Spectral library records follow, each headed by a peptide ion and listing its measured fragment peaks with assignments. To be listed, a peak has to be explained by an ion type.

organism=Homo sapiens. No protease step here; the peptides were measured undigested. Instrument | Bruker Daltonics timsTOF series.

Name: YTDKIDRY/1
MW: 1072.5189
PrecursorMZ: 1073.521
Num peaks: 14
345.176 12 internal TDK
380.141 5 b3
490.232 5 b4-H2O
566.287 4 y4
603.316 4 b5-H2O
621.313 19 b5
677.350 4 y5-NH3
694.382 100 y5
809.415 14 y6
875.405 4 b7-NH3
892.439 6 b7
910.456 41 y7
1055.498 10 p-H2O
1056.487 32 p-NH3
Reliability: secure

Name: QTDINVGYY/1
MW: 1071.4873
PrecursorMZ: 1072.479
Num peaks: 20
327.124 13 y2-H2O
345.136 22 b3
430.224 17 a4
440.209 14 b4-H2O
441.197 24 b4-NH3
444.201 13 internal TDIN
458.216 38 b4
501.221 14 y4
554.248 14 b5-H2O
555.239 44 b5-NH3
572.266 78 b5
615.267 31 y5
653.322 26 b6-H2O
654.305 100 b6-NH3
671.330 40 b6
711.320 40 b7-NH3
728.352 25 b7
825.361 11 y7-H2O
874.405 38 b8-NH3
891.409 33 b8
Reliability: secure